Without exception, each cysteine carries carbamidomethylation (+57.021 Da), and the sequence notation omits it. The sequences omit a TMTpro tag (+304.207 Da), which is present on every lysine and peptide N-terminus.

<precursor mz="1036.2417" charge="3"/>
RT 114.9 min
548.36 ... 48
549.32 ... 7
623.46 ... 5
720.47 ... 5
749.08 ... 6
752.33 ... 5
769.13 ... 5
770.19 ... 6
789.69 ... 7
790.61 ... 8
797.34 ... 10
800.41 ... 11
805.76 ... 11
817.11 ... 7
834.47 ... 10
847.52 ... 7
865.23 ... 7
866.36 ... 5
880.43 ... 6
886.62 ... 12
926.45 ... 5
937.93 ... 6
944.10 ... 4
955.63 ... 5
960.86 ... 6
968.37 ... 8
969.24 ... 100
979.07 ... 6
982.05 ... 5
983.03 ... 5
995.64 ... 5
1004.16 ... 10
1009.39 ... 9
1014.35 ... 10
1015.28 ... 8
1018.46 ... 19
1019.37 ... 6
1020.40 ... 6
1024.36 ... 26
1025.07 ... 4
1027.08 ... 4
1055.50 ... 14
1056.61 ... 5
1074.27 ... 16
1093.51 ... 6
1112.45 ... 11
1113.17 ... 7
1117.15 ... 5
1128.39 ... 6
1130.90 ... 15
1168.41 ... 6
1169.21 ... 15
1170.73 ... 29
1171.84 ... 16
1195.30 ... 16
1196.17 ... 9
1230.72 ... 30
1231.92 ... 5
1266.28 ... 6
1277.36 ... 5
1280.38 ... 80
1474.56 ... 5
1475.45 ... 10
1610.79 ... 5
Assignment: ASEAKEGEEAGPGDPLLEAVPK (very likely, 90%)
PTMs: only the fixed ones
Elemental formula: C118[13C]21H227N27[15N]6O45
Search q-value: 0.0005
From protein: Hsp90 co-chaperone Cdc37 (CDC37, Q16543)
Position in protein: 348-369
Precursor neutral mass: 3105.703 Da
Order not shown by the fragments: A1-A10, P12-D14, P15-L16, P21-K22
Matched peaks:
548.36: y2
847.52: y5
1170.73: y8
720.47: y11^2
749.08: y12^2
1610.79: b10
805.76: b10^2
834.47: b11^2
969.24: b14^2
1074.27: b16^2
1130.90: b17^2
1195.30: b18^2
1230.72: b19^2
1280.38: b20^2
549.32: y2 M+1
1171.84: y8 M+1

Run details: The biological source of the sample is Homo sapiens. Sample details: strain: HEK293A; material: cells; extract: streptavidin pulldown of biotinylated proteins; multiplexed conditions: Galphaq(Q209L)-TurboID, Galphaq(wild type)-TurboID, TurboID-CaaX control. Peptides were produced with trypsin as the protease. MS2 spectra: CID, acquired on Orbitrap Fusion. Fragment masses are of low resolution, good to about 0.5 m/z.